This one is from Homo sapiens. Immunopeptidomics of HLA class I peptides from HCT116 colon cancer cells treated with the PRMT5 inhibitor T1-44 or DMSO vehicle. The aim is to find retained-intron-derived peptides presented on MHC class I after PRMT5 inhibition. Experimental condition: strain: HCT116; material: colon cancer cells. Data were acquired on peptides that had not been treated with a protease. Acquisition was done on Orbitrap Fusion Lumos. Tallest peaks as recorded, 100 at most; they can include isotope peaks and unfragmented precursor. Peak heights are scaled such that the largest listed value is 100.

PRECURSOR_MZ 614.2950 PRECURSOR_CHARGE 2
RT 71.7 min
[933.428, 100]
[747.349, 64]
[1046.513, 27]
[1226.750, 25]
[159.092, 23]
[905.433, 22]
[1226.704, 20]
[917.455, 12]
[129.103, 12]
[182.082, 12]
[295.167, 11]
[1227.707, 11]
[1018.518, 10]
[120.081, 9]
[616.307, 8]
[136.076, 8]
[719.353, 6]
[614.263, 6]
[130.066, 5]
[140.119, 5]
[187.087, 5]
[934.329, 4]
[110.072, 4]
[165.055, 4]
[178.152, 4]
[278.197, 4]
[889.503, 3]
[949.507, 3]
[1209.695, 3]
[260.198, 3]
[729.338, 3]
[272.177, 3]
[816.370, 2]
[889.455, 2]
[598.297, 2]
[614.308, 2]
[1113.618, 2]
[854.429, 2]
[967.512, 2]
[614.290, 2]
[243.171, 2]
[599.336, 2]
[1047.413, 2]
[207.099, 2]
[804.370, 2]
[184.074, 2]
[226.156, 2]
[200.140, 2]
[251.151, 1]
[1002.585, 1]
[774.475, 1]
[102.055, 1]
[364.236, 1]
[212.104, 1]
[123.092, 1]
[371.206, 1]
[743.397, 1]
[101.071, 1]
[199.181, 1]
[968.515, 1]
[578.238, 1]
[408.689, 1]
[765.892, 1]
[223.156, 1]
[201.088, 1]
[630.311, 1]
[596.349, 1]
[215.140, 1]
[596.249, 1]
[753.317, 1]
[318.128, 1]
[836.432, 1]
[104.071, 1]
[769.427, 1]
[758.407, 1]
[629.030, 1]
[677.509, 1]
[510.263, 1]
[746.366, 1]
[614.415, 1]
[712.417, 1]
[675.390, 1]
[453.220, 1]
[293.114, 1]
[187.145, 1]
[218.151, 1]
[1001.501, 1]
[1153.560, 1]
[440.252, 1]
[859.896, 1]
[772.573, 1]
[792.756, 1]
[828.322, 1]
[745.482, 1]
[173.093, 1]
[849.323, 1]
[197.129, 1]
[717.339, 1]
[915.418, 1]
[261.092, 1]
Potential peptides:
1. RVDASSMWLY - 99%
PTMs: none; Theoretical neutral mass: 1226.5754 Da; Error: +0.0 ppm; Intensity explained: 58%; Bond coverage: 5 of 9; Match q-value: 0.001; Protein match: Two pore channel protein 2 (TPCN2, Q8NHX9); Residues whose order the peaks leave open: R1-D3, A4-S6
Fragment matches:
m/z 182.08: y1
m/z 295.17: y2
m/z 371.21: b3
m/z 616.31: b6
m/z 747.35: b7
m/z 933.43: b8
m/z 1046.51: b9
m/z 598.30: b6-H2O
m/z 729.34: b7-H2O
m/z 915.42: b8-H2O
m/z 719.35: a7
m/z 905.43: a8
m/z 1018.52: a9
m/z 318.13: int. MW
m/z 136.08: imm(Y)
m/z 159.09: imm(W)